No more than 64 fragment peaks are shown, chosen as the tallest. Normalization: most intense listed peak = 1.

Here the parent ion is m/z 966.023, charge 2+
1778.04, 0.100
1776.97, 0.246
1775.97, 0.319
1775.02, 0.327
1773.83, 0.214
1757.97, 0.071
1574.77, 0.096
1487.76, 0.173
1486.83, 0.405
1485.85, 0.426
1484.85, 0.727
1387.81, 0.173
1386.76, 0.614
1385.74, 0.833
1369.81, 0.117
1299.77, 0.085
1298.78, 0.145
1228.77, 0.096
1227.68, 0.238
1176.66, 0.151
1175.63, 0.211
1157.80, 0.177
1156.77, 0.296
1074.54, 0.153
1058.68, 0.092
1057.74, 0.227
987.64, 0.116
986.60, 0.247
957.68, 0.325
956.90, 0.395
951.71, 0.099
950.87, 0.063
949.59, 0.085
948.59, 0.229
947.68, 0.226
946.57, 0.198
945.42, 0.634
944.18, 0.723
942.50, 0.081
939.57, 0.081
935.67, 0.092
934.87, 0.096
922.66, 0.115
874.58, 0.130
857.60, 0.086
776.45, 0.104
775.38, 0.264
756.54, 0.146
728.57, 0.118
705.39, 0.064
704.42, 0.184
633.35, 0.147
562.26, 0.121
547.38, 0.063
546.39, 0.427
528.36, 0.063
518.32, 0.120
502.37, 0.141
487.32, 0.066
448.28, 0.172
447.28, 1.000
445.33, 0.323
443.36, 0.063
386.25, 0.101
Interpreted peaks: 445.33 b2, 447.28 y4, 448.28 y4 M+1, 518.32 a3, 528.36 b3-H2O, 546.39 b3, 547.38 b3 M+1, 562.26 y5, 633.35 y6, 704.42 y7, 705.39 y7 M+1, 728.57 a5, 756.54 b5, 775.38 y8, 776.45 y8 M+1, 857.60 b6, 874.58 y9, 922.66 y16^2, 956.90 p-H2O^2, 986.60 b7, 987.64 b7 M+1, 1057.74 b8, 1058.68 b8 M+1, 1074.54 y11, 1156.77 b9, 1157.80 b9 M+1, 1175.63 y12, 1176.66 y12 M+1, 1227.68 b10, 1228.77 b10 M+1, 1298.78 b11, 1299.77 b11 M+1, 1369.81 b12, 1385.74 y14, 1386.76 y14 M+1, 1484.85 b13, 1485.85 b13 M+1, 1486.83 y15, 1487.76 y15 M+1
Best candidate: SK(tmt)TPLTEAVAAADSQGR 0.99
Calculated mass: 1930.0323 Da
Explained intensity: 66%
Backbone bonds with an ion: 12 of 16
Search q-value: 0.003
Residues whose order the peaks leave open: P4-L5, S14-R17

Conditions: The analysed material came from Synechococcus elongatus PCC 7942 = FACHB-805. The sample: strain: PCC 7942; time: dawn; extract: soluble supernatant fraction. Peptides were generated by digestion with trypsin. Run on Orbitrap Fusion Lumos, fragmented with CID. The fragment scans are low resolution (about ±0.5 m/z).